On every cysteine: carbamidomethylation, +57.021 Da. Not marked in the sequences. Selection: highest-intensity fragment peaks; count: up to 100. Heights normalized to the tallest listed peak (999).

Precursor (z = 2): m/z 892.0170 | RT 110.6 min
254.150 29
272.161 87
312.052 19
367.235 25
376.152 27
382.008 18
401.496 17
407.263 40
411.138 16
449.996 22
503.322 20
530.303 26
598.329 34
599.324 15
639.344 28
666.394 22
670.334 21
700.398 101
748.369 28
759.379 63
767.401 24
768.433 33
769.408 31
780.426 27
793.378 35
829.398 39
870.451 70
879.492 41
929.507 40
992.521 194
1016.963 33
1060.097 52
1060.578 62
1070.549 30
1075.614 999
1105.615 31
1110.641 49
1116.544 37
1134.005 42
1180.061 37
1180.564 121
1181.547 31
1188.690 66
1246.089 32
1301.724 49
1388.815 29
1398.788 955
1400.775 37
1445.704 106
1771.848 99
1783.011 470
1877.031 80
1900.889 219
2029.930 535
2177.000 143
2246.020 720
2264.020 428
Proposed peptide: GITLPPVIPAGPNNPLGR
P(correct): 0.90
PTMs: none; Theoretical neutral mass: 1782.0152 Da; Precursor error: +2.4 ppm; Backbone bonds with an ion: 6 of 17; Residues the ladder does not order: G1-T3, P6-V7, P9-G11, P12-R18
Matched peaks: 254.150 b3-H2O, 272.161 b3, 367.235 b4-H2O, 407.263 LPPV internal, 767.401 y7, 992.521 y10, 1105.615 y11, 1301.724 y13, 1398.788 y14, 1783.011 precursor
Another precursor seems to contribute: VMVTSHLGRPTEGEYNEEFSLLPVVNYLKDK, charge 4, m/z 891.96; its peaks: 780.426 y6, 879.492 y7, 1075.614 y9, 1188.690 y10, 1388.815 y12, 1771.848 b16, 1900.889 b17, 2029.930 b18, 2177.000 b19, 2264.020 b20

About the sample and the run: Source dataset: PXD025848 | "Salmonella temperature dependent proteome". Organism: Salmonella enterica subsp. enterica serovar Typhimurium str. 14028S. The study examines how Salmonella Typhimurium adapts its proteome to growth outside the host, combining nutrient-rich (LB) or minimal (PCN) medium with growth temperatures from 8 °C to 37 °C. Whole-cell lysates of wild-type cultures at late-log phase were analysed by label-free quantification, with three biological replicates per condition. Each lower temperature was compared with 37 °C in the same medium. Sample conditions: strain: 14028s (NCTC 12023); genotype: wild type; material: whole cell lysate; treatment: growth temperature 20 °C; medium: LB medium. Protein digestion was performed with trypsin. Instrument | Q Exactive.